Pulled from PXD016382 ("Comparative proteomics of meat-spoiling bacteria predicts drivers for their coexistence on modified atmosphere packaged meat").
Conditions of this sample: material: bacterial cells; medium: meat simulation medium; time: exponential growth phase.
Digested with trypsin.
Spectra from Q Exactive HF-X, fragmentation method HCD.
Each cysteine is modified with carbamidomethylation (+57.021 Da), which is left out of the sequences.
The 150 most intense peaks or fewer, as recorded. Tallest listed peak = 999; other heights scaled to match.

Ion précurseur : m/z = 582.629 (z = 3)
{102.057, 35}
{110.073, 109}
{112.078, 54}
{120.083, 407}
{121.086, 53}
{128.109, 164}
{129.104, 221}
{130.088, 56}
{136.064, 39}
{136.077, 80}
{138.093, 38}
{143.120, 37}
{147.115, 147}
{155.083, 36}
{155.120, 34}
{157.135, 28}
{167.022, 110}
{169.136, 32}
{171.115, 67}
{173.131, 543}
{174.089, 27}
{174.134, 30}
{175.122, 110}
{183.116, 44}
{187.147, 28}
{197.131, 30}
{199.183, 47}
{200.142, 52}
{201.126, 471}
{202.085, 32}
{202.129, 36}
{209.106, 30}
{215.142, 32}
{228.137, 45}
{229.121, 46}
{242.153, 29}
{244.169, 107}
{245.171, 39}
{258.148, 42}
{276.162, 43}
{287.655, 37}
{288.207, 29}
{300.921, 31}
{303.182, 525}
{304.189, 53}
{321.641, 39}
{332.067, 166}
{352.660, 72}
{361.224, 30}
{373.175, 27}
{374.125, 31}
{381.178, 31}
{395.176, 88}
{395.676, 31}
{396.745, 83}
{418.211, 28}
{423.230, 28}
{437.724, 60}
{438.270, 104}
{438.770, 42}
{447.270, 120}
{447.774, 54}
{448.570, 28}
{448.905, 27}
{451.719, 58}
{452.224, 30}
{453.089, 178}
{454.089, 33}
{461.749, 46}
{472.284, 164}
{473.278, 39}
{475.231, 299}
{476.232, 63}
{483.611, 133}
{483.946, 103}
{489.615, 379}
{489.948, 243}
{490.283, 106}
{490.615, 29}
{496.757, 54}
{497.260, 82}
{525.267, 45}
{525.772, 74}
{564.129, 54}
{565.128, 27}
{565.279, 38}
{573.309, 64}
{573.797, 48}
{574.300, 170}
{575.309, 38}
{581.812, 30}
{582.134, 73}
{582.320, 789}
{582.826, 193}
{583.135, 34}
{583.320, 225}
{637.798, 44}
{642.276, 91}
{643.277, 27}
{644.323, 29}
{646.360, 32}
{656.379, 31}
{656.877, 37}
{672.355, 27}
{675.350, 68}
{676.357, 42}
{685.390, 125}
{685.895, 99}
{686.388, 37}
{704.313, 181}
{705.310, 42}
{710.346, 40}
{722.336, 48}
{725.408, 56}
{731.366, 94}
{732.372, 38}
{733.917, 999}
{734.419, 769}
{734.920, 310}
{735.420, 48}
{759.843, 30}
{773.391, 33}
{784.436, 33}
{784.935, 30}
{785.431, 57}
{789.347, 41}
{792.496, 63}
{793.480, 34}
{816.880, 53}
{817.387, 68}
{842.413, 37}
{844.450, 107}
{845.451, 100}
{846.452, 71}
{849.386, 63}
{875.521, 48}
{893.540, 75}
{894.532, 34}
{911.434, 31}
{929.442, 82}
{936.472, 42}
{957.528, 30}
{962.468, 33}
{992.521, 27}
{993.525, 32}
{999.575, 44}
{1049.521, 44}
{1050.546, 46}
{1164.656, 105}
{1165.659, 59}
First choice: KDTCHFILSGDPVEK
How sure: 90%
Theoretical neutral mass: 1744.8454 Da | Matched intensity: 15% | Bonds covered: 7 of 14 | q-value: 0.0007 | Source protein: DUF2507 domain-containing protein (BTBSAS_100017, A0A1D2LT86) | Location: 72-86
Peak assignments:
147.115,y1
276.162,y2
472.284,y4
731.366,y7
844.450,y8
957.528,y9
642.276,b5
321.641,b5^2
789.347,b6
395.176,b6^2
451.719,b7^2
637.798,b11^2
129.104,y1-H2O
130.088,y1-NH3
258.148,y2-H2O
102.057,immonium E
110.073,immonium H
120.083,immonium F
121.086,immonium F iso1
395.676,b6^2 iso1
452.224,b7^2 iso1
643.277,b5 iso1
732.372,y7 iso1
845.451,y8 iso1
846.452,y8 iso2